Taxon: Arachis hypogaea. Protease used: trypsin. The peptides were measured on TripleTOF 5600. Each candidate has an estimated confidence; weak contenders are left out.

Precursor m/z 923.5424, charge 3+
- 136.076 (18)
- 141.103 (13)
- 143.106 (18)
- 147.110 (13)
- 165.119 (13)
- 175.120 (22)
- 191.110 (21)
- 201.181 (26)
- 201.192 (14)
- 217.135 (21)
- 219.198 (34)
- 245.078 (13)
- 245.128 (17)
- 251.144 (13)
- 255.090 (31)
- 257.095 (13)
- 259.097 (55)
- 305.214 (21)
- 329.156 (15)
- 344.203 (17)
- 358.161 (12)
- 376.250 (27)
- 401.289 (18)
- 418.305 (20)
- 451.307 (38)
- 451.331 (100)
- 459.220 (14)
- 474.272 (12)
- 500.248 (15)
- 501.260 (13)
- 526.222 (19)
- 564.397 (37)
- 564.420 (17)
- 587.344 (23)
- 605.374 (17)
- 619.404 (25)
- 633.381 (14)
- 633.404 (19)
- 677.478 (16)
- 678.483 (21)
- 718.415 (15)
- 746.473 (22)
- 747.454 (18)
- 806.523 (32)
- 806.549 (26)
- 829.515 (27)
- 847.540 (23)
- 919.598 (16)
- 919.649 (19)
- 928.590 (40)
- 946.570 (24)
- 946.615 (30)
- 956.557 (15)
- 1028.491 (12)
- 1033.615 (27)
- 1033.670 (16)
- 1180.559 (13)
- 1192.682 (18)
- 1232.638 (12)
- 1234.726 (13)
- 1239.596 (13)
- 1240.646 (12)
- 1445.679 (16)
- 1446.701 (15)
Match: (itraq8)-ASGLLTVSTGPFVDEAIELLK(itraq8) - 99%
Mods: an iTRAQ 8-plex tag on the N-terminus and an iTRAQ 8-plex tag on K21
Chemical formula: C112[13C]14H210N28[15N]2O38
Precursor mass error: +8.0 ppm
Matched intensity: 26%
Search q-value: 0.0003
Neutral mass: 2767.605 Da
Order taken from the database: S2-L4, T6-V7, T9-V13, D14-A16, L20-K21
Peak labels: 376.250 -> b1; 451.307 -> y5-H2O^2; 459.220 -> internal PFVD; 564.397 -> y2; 633.381 -> b4; 677.478 -> y3; 746.473 -> b5; 806.523 -> y4; 829.515 -> b6-H2O; 919.598 -> y5; 928.590 -> b7-H2O; 946.570 -> b7; 1033.615 -> b8; 1234.726 -> y8